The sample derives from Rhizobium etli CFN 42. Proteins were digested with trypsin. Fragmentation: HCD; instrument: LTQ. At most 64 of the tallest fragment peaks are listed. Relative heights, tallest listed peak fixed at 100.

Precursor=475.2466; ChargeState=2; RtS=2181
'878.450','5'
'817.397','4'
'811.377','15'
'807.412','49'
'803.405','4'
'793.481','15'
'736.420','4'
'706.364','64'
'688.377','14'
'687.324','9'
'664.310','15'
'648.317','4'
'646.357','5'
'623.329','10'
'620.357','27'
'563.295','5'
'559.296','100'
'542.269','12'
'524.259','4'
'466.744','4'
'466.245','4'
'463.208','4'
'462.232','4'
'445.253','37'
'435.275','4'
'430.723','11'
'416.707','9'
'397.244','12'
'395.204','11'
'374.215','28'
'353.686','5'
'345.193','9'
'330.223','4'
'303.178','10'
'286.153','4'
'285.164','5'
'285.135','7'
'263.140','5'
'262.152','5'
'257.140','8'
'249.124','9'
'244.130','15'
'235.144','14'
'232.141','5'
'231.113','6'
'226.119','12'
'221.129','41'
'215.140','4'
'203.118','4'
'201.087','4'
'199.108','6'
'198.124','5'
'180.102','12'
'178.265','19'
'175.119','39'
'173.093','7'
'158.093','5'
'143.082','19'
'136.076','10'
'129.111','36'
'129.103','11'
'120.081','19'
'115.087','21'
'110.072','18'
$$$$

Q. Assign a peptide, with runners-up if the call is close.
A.
  AATFNAAQR - 99%

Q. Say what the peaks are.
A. 175.119 = y(1); 303.178 = y(2); 374.215 = y(3); 445.253 = y(4); 559.296 = y(5); 706.364 = y(6); 353.686 = y(6)++; 807.412 = y(7); 878.450 = y(8); 143.082 = b(2); 244.130 = b(3); 158.093 = y(1)-NH3; 286.153 = y(2)-NH3; 542.269 = y(5)-NH3; 395.204 = y(7)-H2O++; 430.723 = y(8)-H2O++; 226.119 = b(3)-H2O; 115.087 = a(2); 466.245 = precursor-H2O++; 173.093 = internal-AT; 221.129 = internal-TF-CO; 231.113 = internal-TF-H2O; 249.124 = internal-TF; 120.081 = F immonium; 466.744 = precursor-H2O++ 13C

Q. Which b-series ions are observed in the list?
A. b2 and b3.

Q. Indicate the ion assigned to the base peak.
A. That peak, m/z 559.296, is y(5): the last 5 residues (NAAQR), charge 1+.

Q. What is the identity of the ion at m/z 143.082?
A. That peak, m/z 143.082, is b(2): the first 2 residues (AA), charge 1+.

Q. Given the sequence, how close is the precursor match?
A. We calculate m/z 475.2461, so the error is +1.0 ppm.